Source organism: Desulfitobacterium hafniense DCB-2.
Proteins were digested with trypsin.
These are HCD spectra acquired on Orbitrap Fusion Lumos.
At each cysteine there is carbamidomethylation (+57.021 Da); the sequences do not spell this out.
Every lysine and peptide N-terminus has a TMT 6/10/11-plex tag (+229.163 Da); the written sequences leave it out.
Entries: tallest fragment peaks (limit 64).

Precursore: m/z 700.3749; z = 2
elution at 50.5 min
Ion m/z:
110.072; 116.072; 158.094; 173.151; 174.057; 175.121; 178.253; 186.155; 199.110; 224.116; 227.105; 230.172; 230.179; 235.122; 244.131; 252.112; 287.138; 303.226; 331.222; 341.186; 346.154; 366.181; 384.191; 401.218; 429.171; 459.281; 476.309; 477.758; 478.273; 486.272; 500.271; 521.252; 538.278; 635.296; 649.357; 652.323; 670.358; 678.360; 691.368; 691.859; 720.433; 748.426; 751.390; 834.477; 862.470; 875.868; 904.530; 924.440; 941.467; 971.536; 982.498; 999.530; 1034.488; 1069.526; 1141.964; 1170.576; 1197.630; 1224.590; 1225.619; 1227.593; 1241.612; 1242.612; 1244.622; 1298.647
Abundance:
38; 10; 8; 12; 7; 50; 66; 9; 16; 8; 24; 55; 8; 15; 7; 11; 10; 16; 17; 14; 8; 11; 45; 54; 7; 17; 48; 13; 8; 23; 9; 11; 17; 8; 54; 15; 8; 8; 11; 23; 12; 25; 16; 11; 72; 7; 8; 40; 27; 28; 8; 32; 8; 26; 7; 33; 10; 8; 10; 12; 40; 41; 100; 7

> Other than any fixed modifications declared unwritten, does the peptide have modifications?
Yes. Mods: oxidation to kynurenine on W3.

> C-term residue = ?
Arginine [R].

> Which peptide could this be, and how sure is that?
  TQW(kyn)VNHPER - 90%

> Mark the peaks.
110.072: imm(H), 158.094: y1-NH3, 175.121: y1, 199.110: int PE-CO, 224.116: int NH-CO, 227.105: int PE, 230.172: cleaved tag, 235.122: int HP, 252.112: int NH, 287.138: y2-NH3, 303.226: a1, 331.222: b1, 384.191: y3-NH3, 401.218: y3, 459.281: b2, 500.271: b6++, 521.252: y4-NH3, 538.278: y4, 635.296: y5-NH3, 649.357: b3, 652.323: y5, 691.368: precursor-H2O++, 691.859: precursor-NH3++, 720.433: a4, 748.426: b4, 751.390: y6, 834.477: a5, 862.470: b5, 924.440: y7-NH3, 941.467: y7, 971.536: a6, 982.498: b6-NH3, 999.530: b6, 1069.526: y8, 1197.630: a8, 1225.619: b8